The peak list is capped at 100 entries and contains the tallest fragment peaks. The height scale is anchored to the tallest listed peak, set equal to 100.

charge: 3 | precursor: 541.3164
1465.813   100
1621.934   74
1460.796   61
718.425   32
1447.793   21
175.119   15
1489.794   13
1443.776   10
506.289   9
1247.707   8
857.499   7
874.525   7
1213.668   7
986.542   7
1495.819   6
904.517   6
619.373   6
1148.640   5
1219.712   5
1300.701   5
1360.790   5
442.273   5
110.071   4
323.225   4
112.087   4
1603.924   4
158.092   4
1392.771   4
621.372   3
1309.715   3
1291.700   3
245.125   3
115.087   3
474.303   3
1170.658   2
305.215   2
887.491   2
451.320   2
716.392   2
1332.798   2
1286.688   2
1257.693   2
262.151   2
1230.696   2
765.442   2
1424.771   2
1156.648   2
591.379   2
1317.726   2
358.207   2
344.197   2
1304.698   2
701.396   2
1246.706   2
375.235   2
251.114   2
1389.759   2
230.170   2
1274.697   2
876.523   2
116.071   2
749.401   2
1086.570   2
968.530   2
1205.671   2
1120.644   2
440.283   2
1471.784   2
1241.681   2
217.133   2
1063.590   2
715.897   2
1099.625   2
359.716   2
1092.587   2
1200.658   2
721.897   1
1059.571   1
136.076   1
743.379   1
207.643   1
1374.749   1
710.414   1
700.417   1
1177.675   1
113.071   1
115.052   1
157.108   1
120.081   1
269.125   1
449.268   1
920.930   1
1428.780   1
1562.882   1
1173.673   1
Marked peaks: 175.119 y(1) +R, 262.151 y(2) +S, 375.235 y(3) +L, 474.303 y(4) +V, 621.372 y(5) +F, 718.425 y(6) +P, 359.716 y(6)(2+), 874.525 y(7) +R, 1173.673 y(10) +GIE, 1230.696 y(11) +G, 449.268 b(2) +[TMTpro]-SG, 506.289 b(3) +G, 619.373 b(4) +I, 904.517 b(6) +ER, 1148.640 b(8) +PF, 1247.707 b(9) +V, 1360.790 b(10) +L, 157.108 y(1)-H2O, 158.092 y(1)-NH3, 245.125 y(2)-NH3, 358.207 y(3)-NH3, 700.417 y(6)-H2O, 701.396 y(6)-NH3, 857.499 y(7)-NH3, 986.542 y(8)-NH3, 1099.625 y(9)-NH3, 1156.648 y(10)-NH3, 1213.668 y(11)-NH3, 887.491 b(6)-NH3, 715.897 b(11)-NH3(2+), 591.379 a(4), 876.523 a(6), 1120.644 a(8), 1219.712 a(9), 1332.798 a(10), 1621.934 parent, 344.197 int PFV, 112.087 R-NH3 immonium, 120.081 F immonium, 305.215 tag ion, 716.392 b(11)-NH3(2+) M+1
Sequence: [TMTpro]-SGGIERPFVLSR
Confidence in the match: firm, 99%
Other possibilities: none in contention
Elemental formula: C66[13C]7H121N19[15N]2O20 | Mass error: +0.1 ppm | Share of listed intensity explained: 45% | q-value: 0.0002 | Observed mass: 1620.927 Da | Stretches of unproven order: none

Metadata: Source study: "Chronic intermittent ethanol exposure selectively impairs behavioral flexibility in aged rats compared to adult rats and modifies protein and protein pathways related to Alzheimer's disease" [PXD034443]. Sample species: Rattus norvegicus. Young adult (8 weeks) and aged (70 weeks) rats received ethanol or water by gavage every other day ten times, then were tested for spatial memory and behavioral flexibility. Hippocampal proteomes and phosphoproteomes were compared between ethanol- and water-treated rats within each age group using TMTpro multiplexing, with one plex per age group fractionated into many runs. Conditions of this sample: material: hippocampus; time: young adult (8 weeks old at start); tmt mix: ethanol gavage and water gavage rats; fraction: 6. Proteolysis was carried out with trypsin. Acquisition was done on Q Exactive HF.